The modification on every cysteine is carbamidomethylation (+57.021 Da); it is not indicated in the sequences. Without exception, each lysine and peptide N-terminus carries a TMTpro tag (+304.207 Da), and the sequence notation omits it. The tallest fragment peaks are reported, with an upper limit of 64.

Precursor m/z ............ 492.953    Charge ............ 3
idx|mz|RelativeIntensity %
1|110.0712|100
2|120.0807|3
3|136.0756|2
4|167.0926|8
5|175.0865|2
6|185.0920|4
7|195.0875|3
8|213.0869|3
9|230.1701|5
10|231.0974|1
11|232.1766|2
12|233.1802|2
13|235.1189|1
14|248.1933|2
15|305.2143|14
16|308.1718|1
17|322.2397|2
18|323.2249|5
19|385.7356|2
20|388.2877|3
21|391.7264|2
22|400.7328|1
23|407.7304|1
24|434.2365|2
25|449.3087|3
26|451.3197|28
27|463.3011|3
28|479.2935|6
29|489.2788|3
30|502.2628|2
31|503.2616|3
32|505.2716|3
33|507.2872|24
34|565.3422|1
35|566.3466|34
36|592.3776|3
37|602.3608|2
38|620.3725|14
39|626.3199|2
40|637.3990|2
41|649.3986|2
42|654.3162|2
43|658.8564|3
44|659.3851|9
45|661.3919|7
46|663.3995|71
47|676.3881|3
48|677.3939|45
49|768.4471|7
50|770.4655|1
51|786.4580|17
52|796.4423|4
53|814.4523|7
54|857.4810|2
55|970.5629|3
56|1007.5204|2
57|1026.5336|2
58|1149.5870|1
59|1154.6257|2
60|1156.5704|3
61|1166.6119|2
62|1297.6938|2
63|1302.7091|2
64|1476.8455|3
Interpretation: W(ox)LGHPDK, probability 0.90
PTMs: oxidation on W1
Formula: C56[13C]14H107N13[15N]4O17
Monoisotopic mass: 1475.8382 Da
Intensity explained: 82%
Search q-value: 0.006
Observed mass: 1475.837 Da
Order not fixed by the main ion series: none
Fragment assignments: y(1) at 451.3197 | y(2) at 566.3466 | y(3) at 663.3995 | y(4)^2+ at 400.7328 | y(5) at 857.4810 | y(6) at 970.5629 | b(1) at 507.2872 | b(2) at 620.3725 | b(3) at 677.3939 | b(4) at 814.4523 | b(4)^2+ at 407.7304 | b(6) at 1026.5336 | y(4)-H2O^2+ at 391.7264 | b(2)-H2O at 602.3608 | b(3)-H2O at 659.3851 | b(4)-H2O at 796.4423 | a(1) at 479.2935 | a(2) at 592.3776 | a(3) at 649.3986 | a(4) at 786.4580 | prec at 1476.8455 | internal-GH-CO at 167.0926 | internal-PD-CO at 185.0920 | internal-GH at 195.0875 | internal-PD at 213.0869 | internal-HP at 235.1189 | internal-LGH at 308.1718 | imm H at 110.0712 | intact tag at 305.2143

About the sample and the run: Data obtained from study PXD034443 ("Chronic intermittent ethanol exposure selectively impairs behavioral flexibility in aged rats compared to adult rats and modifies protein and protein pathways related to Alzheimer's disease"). Sample organism: Rattus norvegicus. Sample details: material: hippocampus; time: young adult (8 weeks old at start); tmt mix: ethanol gavage and water gavage rats; fraction: 13. The protease here was trypsin. Analysis was carried out on Q Exactive HF.